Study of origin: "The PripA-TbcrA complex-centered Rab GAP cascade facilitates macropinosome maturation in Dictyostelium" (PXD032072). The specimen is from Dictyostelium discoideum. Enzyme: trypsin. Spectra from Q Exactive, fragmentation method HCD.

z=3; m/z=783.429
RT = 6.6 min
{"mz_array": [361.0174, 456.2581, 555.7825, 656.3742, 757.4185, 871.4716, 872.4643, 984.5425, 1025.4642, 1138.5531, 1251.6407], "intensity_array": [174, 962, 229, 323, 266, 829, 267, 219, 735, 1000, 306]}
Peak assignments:
| m/z | ion |
|---|---|
| 456.2581 | y4 |
| 656.3742 | y6 |
| 757.4185 | y7 |
| 871.4716 | y8 |
| 984.5425 | y9 |
| 1025.4642 | b9 |
| 1138.5531 | b10 |
| 1251.6407 | b11 |
Possible identities: {"IGSESLHDWIILLNTSIPSPR": 0.90}
Formula: C106H170N28O32; Explained intensity: 87%; Bonds covered: 8 of 20; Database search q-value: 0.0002; From protein: Leucine-rich repeat-containing protein (DDB_G0293920, Q54B43); Protein positions: 343-363; Taxon: Dictyostelium discoideum; Order taken from the database: I1-W9, S16-I17, P18-R21